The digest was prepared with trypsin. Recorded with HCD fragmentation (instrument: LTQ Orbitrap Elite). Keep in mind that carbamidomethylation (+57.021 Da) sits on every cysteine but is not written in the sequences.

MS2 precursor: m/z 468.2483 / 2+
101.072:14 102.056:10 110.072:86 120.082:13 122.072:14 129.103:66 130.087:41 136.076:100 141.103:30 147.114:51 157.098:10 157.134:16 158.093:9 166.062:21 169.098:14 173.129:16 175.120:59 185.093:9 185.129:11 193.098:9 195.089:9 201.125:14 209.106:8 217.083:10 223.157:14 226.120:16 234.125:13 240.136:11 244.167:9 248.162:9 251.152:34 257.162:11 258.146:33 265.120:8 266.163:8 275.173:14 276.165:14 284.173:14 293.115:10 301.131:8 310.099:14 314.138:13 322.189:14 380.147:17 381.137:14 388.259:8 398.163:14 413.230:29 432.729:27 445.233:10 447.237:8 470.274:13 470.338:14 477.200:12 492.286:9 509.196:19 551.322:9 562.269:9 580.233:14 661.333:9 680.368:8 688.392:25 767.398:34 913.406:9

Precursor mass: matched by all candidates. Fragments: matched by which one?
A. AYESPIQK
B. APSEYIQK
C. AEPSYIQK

The answer is APSEYIQK, option B. Count the b and y ions that match: 4 for A, 9 for B and 6 for C.

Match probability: 0.99
Marked peaks: 101.072: immonium Q; 102.056: immonium E; 129.103: y1-H2O; 130.087: y1-NH3; 136.076: immonium Y; 141.103: a2; 147.114: y1; 169.098: b2; 257.162: y2-H2O; 258.146: y2-NH3; 275.173: y2; 276.165: y4 2+; 314.138: internal-PSE; 380.147: internal-SEY; 388.259: y3; 432.729: y7 2+; 477.200: internal-PSEY; 551.322: y4; 680.368: y5; 767.398: y6